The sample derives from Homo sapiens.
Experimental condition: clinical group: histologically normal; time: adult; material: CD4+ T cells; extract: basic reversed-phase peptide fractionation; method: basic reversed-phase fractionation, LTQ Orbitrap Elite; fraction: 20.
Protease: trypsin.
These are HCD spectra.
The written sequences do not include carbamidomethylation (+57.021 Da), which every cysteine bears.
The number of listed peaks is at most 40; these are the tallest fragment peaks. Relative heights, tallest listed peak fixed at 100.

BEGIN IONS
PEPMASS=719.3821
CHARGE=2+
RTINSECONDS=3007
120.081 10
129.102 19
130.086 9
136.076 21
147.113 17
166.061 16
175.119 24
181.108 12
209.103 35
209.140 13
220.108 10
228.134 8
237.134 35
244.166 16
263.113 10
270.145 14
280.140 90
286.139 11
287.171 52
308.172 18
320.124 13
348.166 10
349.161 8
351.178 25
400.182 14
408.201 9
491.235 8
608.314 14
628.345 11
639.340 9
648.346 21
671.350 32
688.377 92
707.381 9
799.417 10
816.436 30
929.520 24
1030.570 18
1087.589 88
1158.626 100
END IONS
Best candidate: [Carbamyl]-VHAGTLQPPFTAR
Probability correct: 99%
Modified residues: carbamylation on the N-terminus | Error: -1.9 ppm | Intensity explained: 65% | Neutral mass: 1436.750 Da | Order not fixed by the main ion series: P8-A12
Ions assigned: 120.081 = immonium F, 175.119 = y1, 181.108 = int. HA-CO, 209.103 = int. HA, 280.140 = b2, 351.178 = b3, 408.201 = b4, 491.235 = b5-H2O, 639.340 = y12-H2O^2, 648.346 = y12^2, 671.350 = y6-NH3, 688.377 = y6, 799.417 = y7-NH3, 816.436 = y7, 929.520 = y8, 1030.570 = y9, 1087.589 = y10, 1158.626 = y11